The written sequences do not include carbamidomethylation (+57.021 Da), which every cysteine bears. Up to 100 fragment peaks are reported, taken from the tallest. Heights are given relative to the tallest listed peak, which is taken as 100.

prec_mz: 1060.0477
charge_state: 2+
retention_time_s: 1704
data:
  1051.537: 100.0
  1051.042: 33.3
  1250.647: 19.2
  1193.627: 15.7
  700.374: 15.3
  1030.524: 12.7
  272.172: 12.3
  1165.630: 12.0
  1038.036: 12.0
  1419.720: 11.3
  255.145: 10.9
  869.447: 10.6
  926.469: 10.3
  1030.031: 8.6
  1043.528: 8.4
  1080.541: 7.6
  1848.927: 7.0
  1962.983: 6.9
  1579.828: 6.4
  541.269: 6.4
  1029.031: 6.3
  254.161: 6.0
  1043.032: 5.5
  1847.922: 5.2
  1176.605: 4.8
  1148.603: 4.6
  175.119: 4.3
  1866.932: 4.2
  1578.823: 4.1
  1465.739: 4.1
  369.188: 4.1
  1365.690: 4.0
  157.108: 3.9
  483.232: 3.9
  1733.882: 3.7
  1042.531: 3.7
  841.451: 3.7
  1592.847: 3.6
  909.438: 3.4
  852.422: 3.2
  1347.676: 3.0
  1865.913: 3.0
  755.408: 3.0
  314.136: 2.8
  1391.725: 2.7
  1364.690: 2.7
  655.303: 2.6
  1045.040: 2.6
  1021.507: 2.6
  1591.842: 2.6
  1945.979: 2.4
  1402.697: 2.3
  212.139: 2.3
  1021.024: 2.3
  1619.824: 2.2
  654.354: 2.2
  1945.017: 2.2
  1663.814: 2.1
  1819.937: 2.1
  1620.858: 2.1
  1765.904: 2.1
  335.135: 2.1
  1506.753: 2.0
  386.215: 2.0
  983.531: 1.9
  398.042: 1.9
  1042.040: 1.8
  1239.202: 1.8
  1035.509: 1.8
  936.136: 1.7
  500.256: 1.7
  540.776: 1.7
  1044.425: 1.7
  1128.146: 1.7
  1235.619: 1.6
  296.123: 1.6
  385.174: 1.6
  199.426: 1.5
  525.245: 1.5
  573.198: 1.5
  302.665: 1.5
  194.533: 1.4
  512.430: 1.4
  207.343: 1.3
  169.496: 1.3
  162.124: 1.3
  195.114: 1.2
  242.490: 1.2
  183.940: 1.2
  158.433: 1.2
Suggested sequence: RPTGELTNPNLPESINNPR
Confidence: very high
Also possible: none in contention
Mods: none; Calculated monoisotopic mass: 2118.0818 Da; Mass error: -0.4 ppm; Taxon: Flavobacterium johnsoniae; Measured neutral mass: 2118.081 Da
Annotated peaks:
precursor-NH3++: 1051.537
precursor-H2O++: 1051.042
y11: 1250.647
b11: 1193.627
y6: 700.374
y2: 272.172
a11: 1165.630
b13: 1419.720
y2-NH3: 255.145
b8: 869.447
y8: 926.469
b10: 1080.541
b17 isotope: 1848.927
y18: 1962.983
y14 isotope: 1579.828
b5: 541.269
b2: 254.161
b17: 1847.922
b11-NH3: 1176.605
y1: 175.119
y14: 1578.823
y13: 1465.739
y3-NH3: 369.188
y12 isotope: 1365.690
y1-H2O: 157.108
y4-NH3: 483.232
b16: 1733.882
a8: 841.451
a15 isotope: 1592.847
y8-NH3: 909.438
b8-NH3: 852.422
b7: 755.408
internal PES: 314.136
a13: 1391.725
y12: 1364.690
internal PESINN: 655.303
a15: 1591.842
b13-NH3: 1402.697
b15: 1619.824
b6: 654.354
a17: 1819.937
b14: 1506.753
y3: 386.215
y4: 500.256
b10++: 540.776
internal PES-H2O: 296.123
internal PTGE: 385.174

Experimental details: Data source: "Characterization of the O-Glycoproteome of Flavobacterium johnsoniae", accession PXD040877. The biological source of the sample is Flavobacterium johnsoniae UW101. The peptides come from proteins digested with trypsin. What were the spectra measured on? Orbitrap Fusion Lumos.